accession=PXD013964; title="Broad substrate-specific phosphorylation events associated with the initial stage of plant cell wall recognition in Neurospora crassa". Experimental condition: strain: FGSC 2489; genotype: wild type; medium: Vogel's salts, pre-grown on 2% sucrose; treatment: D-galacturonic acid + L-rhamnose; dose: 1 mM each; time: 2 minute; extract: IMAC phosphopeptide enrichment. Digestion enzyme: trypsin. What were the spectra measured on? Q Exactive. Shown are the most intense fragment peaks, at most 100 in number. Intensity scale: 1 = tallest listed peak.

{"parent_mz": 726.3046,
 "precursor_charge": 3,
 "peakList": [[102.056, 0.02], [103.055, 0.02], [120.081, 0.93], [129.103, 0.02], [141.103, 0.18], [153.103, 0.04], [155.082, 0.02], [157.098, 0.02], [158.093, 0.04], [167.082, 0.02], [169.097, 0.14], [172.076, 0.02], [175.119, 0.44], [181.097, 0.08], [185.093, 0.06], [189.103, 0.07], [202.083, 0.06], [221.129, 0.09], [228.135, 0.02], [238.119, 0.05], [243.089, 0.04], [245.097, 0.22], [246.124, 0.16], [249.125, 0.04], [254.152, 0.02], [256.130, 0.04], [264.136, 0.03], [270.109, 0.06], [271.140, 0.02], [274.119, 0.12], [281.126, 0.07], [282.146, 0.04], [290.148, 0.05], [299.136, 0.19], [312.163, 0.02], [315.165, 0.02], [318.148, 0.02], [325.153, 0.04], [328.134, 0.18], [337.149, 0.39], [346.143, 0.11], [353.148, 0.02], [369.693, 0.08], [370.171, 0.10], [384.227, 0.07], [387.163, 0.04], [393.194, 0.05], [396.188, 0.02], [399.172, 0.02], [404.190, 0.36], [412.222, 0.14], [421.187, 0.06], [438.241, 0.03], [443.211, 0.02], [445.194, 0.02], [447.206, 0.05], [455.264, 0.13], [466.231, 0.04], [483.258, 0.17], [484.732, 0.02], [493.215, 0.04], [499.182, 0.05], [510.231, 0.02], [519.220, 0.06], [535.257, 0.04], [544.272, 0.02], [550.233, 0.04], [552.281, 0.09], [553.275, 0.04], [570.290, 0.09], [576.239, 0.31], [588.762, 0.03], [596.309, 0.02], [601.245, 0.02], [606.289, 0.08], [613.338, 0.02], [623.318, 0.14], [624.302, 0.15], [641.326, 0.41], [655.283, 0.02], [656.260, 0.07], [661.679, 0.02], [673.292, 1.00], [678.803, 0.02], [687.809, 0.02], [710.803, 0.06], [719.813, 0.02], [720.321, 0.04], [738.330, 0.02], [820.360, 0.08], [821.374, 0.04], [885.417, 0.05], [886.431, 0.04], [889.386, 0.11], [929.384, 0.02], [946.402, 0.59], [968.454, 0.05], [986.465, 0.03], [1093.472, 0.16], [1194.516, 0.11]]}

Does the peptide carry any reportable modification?
Yes, modified as follows: oxidation on M9 and phosphorylation on S13.

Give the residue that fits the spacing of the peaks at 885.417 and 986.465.
The step is 101.048; threonine (T) has residue mass 101.048 and matches it.

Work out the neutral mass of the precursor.
By the relation M = (m/z − 1.00728) × 3, M is 2175.892 Da.

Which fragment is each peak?
175.119 [y(1) +R]; 290.148 [y(2) +D]; 404.190 [y(3) +N]; 519.220 [y(4) +D]; 576.239 [y(5) +G]; 673.292 [y(6) +P]; 337.149 [y(6)^2]; 820.360 [y(7) +F]; 169.097 [b(2) +AP]; 256.130 [b(3) +S]; 370.171 [b(4) +N]; 483.258 [b(5) +I]; 570.290 [b(6) +S]; 641.326 [b(7) +A]; 885.417 [b(9) +PM[+15.9949]]; 986.465 [b(10) +T]; 158.093 [y(1)-NH3]; 387.163 [y(3)-NH3]; 655.283 [y(6)-H2O]; 656.260 [y(6)-NH3]; 889.386 [y(8)-H3PO4]; 445.194 [y(8)-H3PO4^2]; 946.402 [y(9)-H3PO4]; 1093.472 [y(10)-H3PO4]; 1194.516 [y(11)-H3PO4]; 719.813 [y(13)-H3PO4^2]; 238.119 [b(3)-H2O]; 353.148 [b(4)-NH3]; 466.231 [b(5)-NH3]; 552.281 [b(6)-H2O]; 623.318 [b(7)-H2O]; 624.302 [b(7)-NH3]; 968.454 [b(10)-H2O]; 141.103 [a(2)]; 228.135 [a(3)]; 455.264 [a(5)]; 155.082 [internal PG]; 157.098 [internal PS-CO]; 167.082 [internal PS-H2O]; 185.093 [internal PS]; 202.083 [internal SN]; 221.129 [internal TF-CO]; 245.097 [internal PM[+15.9949]]; 249.125 [internal TF]; 270.109 [internal PGD]; 281.126 [internal PSN-H2O]; 299.136 [internal PSN]; 315.165 [internal SNI]; 328.134 [internal PM[+15.9949]T-H2O]; 346.143 [internal PM[+15.9949]T]; 412.222 [internal PSNI]; 493.215 [internal PM[+15.9949]TF]; 499.182 [internal PGDND]; 550.233 [internal PM[+15.9949]TFG]; 120.081 [F immonium]

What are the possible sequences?
APSNISAPM[+15.9949]TFGS[+79.9663]FPGDNDR - 99%